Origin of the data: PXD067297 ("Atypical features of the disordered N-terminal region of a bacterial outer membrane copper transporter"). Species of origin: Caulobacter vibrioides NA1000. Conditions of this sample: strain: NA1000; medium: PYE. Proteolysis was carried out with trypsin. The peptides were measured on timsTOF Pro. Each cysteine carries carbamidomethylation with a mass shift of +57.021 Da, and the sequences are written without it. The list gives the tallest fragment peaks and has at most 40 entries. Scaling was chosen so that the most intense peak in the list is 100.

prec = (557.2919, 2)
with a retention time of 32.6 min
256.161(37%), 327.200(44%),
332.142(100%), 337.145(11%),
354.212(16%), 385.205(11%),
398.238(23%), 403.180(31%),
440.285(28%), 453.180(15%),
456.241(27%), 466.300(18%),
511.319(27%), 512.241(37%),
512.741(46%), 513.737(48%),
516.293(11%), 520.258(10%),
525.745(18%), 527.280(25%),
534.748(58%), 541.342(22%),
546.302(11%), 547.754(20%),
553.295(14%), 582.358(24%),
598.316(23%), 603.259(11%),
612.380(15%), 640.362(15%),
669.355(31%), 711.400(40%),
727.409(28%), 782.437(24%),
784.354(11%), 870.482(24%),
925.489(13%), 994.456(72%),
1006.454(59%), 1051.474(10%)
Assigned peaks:
mz,ion
256.161,b3
327.200,b4
332.142,y3
385.205,internal-LAAE
403.180,y4
440.285,b5
511.319,b6
582.358,b7
603.259,y6
711.400,b8
782.437,b9
Peptide call: AALALAAEAPSE (prob. 99%)
PTMs: none; Monoisotopic mass: 1112.5714 Da; Precursor mass error: -1.9 ppm; Explained intensity: 34%; Bonds covered: 7 of 11; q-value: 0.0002; Measured neutral mass: 1112.569 Da; Peptide ends: one end was not made by the enzyme; Residues the ladder does not order: A1-L3, P10-E12